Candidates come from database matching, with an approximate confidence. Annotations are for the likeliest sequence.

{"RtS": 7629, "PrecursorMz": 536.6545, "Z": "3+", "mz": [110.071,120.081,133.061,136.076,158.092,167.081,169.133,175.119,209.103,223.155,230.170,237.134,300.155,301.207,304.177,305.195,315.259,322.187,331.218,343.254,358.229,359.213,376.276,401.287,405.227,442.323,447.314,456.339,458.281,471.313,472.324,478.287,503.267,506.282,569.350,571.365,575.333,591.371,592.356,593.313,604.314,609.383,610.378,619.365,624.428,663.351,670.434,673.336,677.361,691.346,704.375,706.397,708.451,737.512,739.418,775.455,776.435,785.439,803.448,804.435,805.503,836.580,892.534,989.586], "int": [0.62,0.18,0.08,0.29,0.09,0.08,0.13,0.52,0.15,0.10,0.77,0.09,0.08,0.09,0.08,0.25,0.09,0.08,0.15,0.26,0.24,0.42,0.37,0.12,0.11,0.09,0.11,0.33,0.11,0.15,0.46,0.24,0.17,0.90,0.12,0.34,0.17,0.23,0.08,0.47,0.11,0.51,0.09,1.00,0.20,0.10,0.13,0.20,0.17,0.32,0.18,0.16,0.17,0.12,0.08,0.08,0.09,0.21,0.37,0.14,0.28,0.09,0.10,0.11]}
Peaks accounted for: {"175.119": "y1", "401.287": "y3", "472.324": "y4", "609.383": "y5", "305.195": "y5^2", "708.451": "y6", "805.503": "y7", "892.534": "y8", "989.586": "y9", "359.213": "b1", "506.282": "b2", "619.365": "b3", "803.448": "b5", "158.092": "y1-NH3", "592.356": "y5-NH3", "785.439": "b5-H2O", "331.218": "a1", "478.287": "a2", "591.371": "a3", "775.455": "a5", "209.103": "int HA", "237.134": "int VH", "322.187": "int HAL", "405.227": "int PVHA", "110.071": "immonium H", "120.081": "immonium F", "230.170": "whole tag"}
Interpretation: (+229.16)-EFLPSPVHALLR [almost certain]
Modifications: a TMT 6/10/11-plex tag on the N-terminus
Formula: C73[13C]4H123N18[15N]O18
Share of listed intensity explained: 58%
Species: Sus scrofa
Residues the ladder does not order: none

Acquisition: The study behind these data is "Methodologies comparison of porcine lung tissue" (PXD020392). Sample: Sus scrofa domesticus. Experimental condition: material: lung tissue; tmt mix: control and hydrogen sulfide inhalation lung samples; fraction: fraction 4. Enzyme used for proteolysis: trypsin. Acquisition details: instrument Orbitrap Fusion Lumos, fragmentation HCD.